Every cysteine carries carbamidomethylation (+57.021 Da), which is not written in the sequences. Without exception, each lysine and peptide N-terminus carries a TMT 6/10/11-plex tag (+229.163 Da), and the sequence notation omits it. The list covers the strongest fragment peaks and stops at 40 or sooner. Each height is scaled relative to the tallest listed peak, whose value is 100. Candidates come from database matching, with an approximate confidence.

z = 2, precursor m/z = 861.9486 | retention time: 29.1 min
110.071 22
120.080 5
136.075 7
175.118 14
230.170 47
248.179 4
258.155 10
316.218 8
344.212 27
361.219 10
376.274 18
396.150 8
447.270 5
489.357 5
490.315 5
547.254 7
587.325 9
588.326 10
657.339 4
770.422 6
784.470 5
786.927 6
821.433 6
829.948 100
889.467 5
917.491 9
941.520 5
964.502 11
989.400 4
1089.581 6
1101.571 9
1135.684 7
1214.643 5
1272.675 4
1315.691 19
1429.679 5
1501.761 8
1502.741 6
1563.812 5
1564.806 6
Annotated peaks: 175.118: y1+ +R, 344.212: b1+ +N, 657.339: b4+ +PES, 770.422: b5+ +L, 917.491: b6+ +F, 258.155: y2-CH4SO+, 1315.691: y11-CH4SO+, 316.218: a1+, 829.948: parent-CH4SO++, 120.080: F immonium, 230.170: cleaved tag
Call: NPESLFLLEEM[+15.9949]R, 90%
Molecular formula: C73[13C]4H124N17[15N]O24S; Theoretical neutral mass: 1721.8861 Da; Bond coverage: 5 of 11; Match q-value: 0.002

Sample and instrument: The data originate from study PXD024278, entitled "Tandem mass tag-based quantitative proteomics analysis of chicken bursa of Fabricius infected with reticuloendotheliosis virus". Sample from Gallus gallus. Conditions of this sample: strain: specific-pathogen-free chicken; material: bursa of Fabricius; fraction: 8. Enzyme used for proteolysis: trypsin. The spectra come from Q Exactive Plus, and fragmentation was by HCD.